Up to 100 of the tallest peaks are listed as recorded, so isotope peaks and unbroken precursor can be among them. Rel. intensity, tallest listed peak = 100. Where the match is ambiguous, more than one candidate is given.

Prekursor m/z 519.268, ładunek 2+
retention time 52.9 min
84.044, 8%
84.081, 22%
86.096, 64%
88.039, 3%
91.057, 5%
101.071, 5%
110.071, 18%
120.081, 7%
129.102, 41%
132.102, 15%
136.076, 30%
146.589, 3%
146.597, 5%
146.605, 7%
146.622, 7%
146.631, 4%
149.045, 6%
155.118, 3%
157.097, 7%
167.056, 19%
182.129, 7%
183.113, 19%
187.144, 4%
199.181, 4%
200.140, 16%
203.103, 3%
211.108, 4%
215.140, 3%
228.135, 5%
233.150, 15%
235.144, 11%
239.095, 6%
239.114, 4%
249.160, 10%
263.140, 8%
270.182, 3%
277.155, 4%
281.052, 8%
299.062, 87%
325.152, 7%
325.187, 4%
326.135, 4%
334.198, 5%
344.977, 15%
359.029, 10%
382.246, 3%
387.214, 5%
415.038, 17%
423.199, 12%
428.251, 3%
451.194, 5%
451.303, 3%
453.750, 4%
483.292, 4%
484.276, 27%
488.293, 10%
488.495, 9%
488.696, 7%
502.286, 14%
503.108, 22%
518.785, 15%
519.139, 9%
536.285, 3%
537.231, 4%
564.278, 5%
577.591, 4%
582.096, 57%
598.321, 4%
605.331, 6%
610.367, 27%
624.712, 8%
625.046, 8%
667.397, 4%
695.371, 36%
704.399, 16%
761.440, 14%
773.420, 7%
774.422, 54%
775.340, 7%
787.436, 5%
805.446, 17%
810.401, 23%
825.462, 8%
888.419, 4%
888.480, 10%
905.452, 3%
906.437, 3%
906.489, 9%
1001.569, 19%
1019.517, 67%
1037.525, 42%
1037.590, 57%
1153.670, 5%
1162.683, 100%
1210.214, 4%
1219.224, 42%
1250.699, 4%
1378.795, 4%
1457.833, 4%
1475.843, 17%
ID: QVDPDTHLL
Conf.: 99%
Runners-up: none close
Mods: none
Intensity explained: 20%
Backbone bonds with an ion: 6 of 8
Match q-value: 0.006
Source protein: WD repeat-containing protein 26 (WDR26, Q9H7D7)
Measured neutral mass: 1036.521 Da
Peak annotations:
86.10: immonium L/I
1037.53: parent
695.37: y6
810.40: y7
110.07: immonium H
200.14: a2
132.10: y1
84.04: immonium Q-NH3
325.15: b3-H2O
775.34: b7-H2O
228.14: b2
101.07: a1
537.23: b5-H2O
483.29: y4
211.11: b2-NH3
598.32: y5
326.14: b3-NH3
888.42: b8-H2O
88.04: immonium D
906.44: b8
382.25: y3

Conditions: The biological material was derived from Homo sapiens. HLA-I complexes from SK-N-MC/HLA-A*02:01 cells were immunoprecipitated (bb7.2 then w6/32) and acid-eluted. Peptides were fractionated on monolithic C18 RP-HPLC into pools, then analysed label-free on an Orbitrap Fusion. The sample: run type: fraction series; strain: SK-N-MC expressing HLA-A*02:01; material: cells; health: Ewing sarcoma; treatment: untreated; extract: HLA class I peptides (bb7.2 immunoprecipitation); fraction: 9. No protease step here; the peptides were measured undigested. Instrument used: Orbitrap Fusion.